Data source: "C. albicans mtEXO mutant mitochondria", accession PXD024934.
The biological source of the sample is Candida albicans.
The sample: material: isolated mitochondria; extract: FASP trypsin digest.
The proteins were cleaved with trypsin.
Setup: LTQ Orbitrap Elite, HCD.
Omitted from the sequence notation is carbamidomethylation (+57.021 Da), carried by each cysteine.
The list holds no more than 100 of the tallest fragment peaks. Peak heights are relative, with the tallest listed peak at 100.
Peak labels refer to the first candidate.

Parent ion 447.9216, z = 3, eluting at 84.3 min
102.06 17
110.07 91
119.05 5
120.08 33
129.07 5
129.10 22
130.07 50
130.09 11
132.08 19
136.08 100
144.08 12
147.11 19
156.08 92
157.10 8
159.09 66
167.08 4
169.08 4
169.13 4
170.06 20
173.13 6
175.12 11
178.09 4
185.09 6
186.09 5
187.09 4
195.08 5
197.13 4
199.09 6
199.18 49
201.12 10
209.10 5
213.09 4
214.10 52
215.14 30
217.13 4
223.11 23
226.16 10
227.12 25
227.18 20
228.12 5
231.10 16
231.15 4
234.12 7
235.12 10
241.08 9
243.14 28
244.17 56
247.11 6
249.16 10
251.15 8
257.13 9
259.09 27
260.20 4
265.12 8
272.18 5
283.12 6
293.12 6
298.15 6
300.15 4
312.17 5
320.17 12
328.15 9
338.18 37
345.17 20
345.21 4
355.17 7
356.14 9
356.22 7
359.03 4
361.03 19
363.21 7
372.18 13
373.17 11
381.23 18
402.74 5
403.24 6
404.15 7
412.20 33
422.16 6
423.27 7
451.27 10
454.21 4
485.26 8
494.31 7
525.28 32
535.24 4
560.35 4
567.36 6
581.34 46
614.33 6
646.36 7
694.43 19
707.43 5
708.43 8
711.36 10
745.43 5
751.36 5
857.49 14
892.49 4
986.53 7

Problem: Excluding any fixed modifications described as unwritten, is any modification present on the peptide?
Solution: No, there is none to report.

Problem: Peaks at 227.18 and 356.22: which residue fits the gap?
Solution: Peak-to-peak difference 129.04; matches glutamate (E), residue mass 129.04.

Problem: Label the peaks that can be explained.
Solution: {"E immonium": 102.06, "H immonium": 110.07, "y1-H2O": 129.10, "y1-NH3": 130.09, "Y immonium": 136.08, "y1": 147.11, "a2": 199.18, "y2-H2O": 226.16, "b2": 227.18, "y2": 244.17, "internal SLH-H2O": 320.17, "internal SLH": 338.18, "b3": 356.22, "y3-H2O": 363.21, "internal LEE": 372.18, "y3": 381.23, "internal EEY-H2O": 404.15, "internal EEY": 422.16, "internal LSLH": 451.27, "b4": 485.26, "y4": 494.31, "internal LEEY": 535.24, "y5": 581.34, "y6": 694.43, "y7": 857.49, "y8": 986.53}

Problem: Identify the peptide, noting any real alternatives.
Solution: ILEEYLSLHPK
Conf.: 99%